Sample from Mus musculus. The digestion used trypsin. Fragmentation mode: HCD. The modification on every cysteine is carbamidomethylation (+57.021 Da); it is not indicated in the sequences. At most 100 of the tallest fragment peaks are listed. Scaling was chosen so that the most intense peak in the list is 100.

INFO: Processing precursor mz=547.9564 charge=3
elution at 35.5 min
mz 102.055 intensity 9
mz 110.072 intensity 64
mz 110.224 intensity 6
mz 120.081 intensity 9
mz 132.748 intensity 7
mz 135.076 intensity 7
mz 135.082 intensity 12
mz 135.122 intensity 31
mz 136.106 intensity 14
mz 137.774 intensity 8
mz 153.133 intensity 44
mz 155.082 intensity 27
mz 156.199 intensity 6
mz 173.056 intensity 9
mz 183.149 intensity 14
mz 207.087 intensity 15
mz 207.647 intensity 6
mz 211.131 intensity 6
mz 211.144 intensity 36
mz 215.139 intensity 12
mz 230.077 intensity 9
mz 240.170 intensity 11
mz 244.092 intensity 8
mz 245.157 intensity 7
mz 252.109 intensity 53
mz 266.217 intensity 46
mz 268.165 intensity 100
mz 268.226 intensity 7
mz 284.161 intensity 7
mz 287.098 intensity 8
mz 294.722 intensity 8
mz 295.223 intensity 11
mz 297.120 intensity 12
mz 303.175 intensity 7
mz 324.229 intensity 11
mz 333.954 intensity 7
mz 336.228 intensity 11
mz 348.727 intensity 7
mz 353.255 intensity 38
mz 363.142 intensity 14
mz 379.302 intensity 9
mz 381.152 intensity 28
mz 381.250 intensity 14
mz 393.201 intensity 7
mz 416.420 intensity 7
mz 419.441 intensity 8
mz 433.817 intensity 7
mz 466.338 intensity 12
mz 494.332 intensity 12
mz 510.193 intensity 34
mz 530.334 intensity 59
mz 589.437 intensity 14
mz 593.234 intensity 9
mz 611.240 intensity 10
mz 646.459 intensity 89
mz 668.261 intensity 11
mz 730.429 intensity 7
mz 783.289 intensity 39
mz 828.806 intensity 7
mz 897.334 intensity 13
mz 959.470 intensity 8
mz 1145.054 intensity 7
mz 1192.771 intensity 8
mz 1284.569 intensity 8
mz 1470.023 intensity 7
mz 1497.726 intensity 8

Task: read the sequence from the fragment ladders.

For precursor m/z 547.9564 and charge 3+: neutral mass 1640.847 Da.

Here is the y series, read from the C-terminus and starting from water plus a proton (19.018):
y1 153.133: +134.115 = K(+6.02)
y2 266.217: +113.084 = L/I
y3 379.302: +113.085 = L/I
y5 589.437: +210.135 = a gap that fits L/I + P (order open)
y6 646.459: +57.022 = G
Subtracting the last y ion from MH+: 995.40 = unidentified residues

Here is the b series, read from the N-terminus and starting from a proton (1.007):
b2 252.109: +251.102 = a gap that fits H + N (order open)
b3 381.152: +129.043 = E
b4 510.193: +129.041 = E
b5 611.240: +101.047 = T
b6 668.261: +57.021 = G
b7 783.289: +115.028 = D
b8 897.334: +114.045 = N

b 897.334 plus y 646.459 differs from the neutral mass plus two protons by 99.07 = V

These singly charged ions give only part of the sequence: [251.102]EETGDNVG[210.135]LLK[Label:13C(6)]. Leu and Ile weigh the same, so both are written L.

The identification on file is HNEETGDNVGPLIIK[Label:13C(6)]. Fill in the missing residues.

251.102: HN, 251.102 by calculation
210.135: PL, 210.137 by calculation
Total: 1640.847 Da calculated, 1640.847 Da from the precursor.

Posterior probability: 0.99
Fragment ions: 153.133 = y1+, 266.217 = y2+, 379.302 = y3+, 589.437 = y5+, 295.223 = y5++, 646.459 = y6+, 252.109 = b2+, 381.152 = b3+, 510.193 = b4+, 611.240 = b5+, 668.261 = b6+, 783.289 = b7+, 897.334 = b8+, 135.122 = y1-H2O+, 136.106 = y1-NH3+, 363.142 = b3-H2O+, 593.234 = b5-H2O+, 297.120 = b5-H2O++, 155.082 = internal-GP, 173.056 = internal-GD, 183.149 = internal-PL-CO, 211.144 = internal-PL, 230.077 = internal-DN, 244.092 = internal-NE, 268.165 = internal-GPL, 287.098 = internal-GDN, 324.229 = internal-PLI, 381.250 = internal-GPLI, 102.055 = Imm-E, 110.072 = Imm-H